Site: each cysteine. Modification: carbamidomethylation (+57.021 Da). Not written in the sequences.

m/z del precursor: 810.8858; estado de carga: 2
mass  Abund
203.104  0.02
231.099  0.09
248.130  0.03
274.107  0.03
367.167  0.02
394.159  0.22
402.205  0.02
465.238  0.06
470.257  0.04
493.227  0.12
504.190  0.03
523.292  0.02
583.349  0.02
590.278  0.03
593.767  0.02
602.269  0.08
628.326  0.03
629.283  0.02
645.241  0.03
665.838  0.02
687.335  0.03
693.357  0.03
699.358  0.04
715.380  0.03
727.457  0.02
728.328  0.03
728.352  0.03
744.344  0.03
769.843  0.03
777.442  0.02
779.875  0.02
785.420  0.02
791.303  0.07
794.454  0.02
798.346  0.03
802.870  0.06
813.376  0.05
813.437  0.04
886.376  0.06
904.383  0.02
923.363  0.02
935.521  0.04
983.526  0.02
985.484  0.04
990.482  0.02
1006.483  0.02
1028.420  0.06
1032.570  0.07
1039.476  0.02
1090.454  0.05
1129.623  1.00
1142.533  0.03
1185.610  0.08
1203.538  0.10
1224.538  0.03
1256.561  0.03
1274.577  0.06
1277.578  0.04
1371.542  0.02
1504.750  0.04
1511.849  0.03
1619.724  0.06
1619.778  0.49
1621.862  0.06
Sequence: SGETEDATIADLAVGTA
Assignment confidence: 90%
Close rivals: none
Formula: C66H109N17O30
Mass error: +2.7 ppm
Cleavages seen: 7 of 16
Protein: Enolase (eno, P0A6Q1)
Residues: 372-388
Species: Escherichia coli
Specificity: one end was not made by the enzyme
Peaks accounted for:
b12	1203.54
b8	791.30
b13	1274.58
b9-H2O	886.38
b11	1090.45
y8-H2O	699.36
y7-H2O	628.33
b13-H2O	1256.56
b3	274.11
b5	504.19
b9	904.38

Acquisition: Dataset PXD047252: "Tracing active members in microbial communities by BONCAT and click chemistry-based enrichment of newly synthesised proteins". The study's record names Saccharomyces cerevisiae and Escherichia coli str. K-12 substr. W3110. Protein cleavage by trypsin. Acquisition was done on Bruker Daltonics timsTOF series.